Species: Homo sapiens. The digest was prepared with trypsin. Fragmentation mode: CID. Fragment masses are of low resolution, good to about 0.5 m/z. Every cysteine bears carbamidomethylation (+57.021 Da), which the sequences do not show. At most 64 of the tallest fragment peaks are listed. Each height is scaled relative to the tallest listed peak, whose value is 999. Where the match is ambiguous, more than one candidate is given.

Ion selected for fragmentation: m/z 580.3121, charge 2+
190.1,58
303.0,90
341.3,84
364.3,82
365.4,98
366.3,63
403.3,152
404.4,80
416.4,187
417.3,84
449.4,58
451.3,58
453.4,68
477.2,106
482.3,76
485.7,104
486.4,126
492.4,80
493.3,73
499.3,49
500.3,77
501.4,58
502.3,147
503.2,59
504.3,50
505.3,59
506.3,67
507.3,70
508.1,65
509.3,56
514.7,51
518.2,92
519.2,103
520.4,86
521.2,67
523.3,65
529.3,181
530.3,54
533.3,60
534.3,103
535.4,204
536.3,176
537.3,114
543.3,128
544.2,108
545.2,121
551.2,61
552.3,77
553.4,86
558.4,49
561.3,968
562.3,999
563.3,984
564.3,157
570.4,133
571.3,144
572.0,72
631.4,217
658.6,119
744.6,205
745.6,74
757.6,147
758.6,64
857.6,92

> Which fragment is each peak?
  403.3 y(3)
  502.3 y(4)
  631.4 y(5)
  744.6 y(6)
  857.6 y(7)
  190.1 b(1)
  416.4 b(3)
  658.6 b(5)
  757.6 b(6)
  503.2 y(4)+i
  745.6 y(6)+i
  758.6 b(6)+i

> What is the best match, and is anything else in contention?
[Acetyl]-M[Oxidation]ILLEVNNR
Probability: 99%
Competing matches: none

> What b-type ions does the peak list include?
b1, b3, b5 and b6.